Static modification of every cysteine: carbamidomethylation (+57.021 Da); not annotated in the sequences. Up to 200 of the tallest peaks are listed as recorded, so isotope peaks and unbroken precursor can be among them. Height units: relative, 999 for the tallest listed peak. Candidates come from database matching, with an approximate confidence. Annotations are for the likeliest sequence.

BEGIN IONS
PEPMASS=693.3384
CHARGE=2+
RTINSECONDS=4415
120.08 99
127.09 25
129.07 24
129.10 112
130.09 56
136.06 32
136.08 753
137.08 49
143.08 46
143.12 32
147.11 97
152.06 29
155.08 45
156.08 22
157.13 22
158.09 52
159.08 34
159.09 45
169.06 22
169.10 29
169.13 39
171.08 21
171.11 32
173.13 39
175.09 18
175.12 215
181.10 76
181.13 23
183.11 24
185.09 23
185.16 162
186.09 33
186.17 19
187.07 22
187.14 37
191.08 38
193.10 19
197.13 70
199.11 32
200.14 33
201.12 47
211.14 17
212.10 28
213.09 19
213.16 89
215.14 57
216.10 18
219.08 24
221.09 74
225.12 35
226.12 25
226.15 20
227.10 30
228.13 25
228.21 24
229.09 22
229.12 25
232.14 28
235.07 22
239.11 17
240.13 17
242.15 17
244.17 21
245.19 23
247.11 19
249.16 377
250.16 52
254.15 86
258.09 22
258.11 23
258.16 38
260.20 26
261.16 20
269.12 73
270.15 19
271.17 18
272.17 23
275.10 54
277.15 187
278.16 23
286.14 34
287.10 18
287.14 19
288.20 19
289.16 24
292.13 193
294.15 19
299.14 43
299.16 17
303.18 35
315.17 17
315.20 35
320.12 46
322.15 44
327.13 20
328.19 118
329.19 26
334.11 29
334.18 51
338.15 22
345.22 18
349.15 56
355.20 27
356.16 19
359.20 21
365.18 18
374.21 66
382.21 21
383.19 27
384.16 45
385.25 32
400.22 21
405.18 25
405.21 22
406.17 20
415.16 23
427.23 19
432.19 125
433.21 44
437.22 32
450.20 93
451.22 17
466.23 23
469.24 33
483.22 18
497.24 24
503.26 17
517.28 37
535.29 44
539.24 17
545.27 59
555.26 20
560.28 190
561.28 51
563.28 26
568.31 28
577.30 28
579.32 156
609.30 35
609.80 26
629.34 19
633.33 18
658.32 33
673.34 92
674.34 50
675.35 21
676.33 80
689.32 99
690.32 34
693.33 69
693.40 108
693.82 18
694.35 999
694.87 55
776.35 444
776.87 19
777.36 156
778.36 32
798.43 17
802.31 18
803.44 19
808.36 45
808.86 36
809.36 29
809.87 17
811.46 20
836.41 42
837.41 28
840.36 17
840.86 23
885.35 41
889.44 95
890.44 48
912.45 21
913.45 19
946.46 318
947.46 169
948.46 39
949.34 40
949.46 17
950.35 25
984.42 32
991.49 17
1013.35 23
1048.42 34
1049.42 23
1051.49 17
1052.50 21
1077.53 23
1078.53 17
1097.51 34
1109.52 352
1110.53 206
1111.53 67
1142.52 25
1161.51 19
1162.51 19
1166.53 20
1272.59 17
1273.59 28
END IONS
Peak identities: 136.08 = immonium Y; 776.35 = y8; 249.16 = a2; 1109.52 = y11; 946.46 = y10; 175.12 = y1; 1110.53 = y11 isotope; 560.28 = y6; 277.15 = b2; 947.46 = y10 isotope; 777.36 = y8 isotope; 689.32 = y7; 889.44 = y9; 221.09 = int YG; 1111.53 = y11 2nd isotope; 374.21 = y4; 250.16 = a2 isotope; 158.09 = y1-NH3; 334.18 = int YGL; 561.28 = y6 isotope; 137.08 = immonium Y isotope; 890.44 = y9 isotope; 201.12 = int LS; 143.08 = int AA; 384.16 = int YYG; 299.14 = int YY-CO; 173.13 = int LS-CO; 948.46 = y10 2nd isotope; 303.18 = y3; 690.32 = y7 isotope; 159.08 = int EG-CO; 469.24 = a4; 143.12 = int GL-CO; 171.11 = int GL; 778.36 = y8 2nd isotope; 232.14 = y2; 129.07 = int AG; 497.24 = b4; 183.11 = int LS-H2O; 278.16 = b2 isotope; 258.11 = int GEA; 187.07 = int EG; 169.06 = int EG-H2O; 555.26 = y11++; 327.13 = int YY; 193.10 = int YG-CO; 949.46 = y10 3rd isotope; 1272.59 = y12; 503.26 = y5
Best match: LYYGLSEGEAAGR [0.99]
Mods: none
Molecular formula: C61H92N16O21
Error: -0.0 ppm
Share of listed intensity explained: 43%
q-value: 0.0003
Neutral mass: 1384.662 Da
Residues whose order the peaks leave open: none

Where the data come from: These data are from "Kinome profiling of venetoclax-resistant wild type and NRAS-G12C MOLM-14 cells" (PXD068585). Species: Homo sapiens. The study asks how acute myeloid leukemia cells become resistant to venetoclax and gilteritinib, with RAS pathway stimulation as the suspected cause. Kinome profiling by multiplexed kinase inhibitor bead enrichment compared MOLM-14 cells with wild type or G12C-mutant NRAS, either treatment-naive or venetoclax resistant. Recorded for this sample: strain: MOLM-14; material: cells; genotype: NRAS G12C; extract: multiplexed kinase inhibitor bead enrichment. The enzyme used for digestion was trypsin. The peptide ions were fragmented by HCD; the mass spectrometer was Q Exactive HF.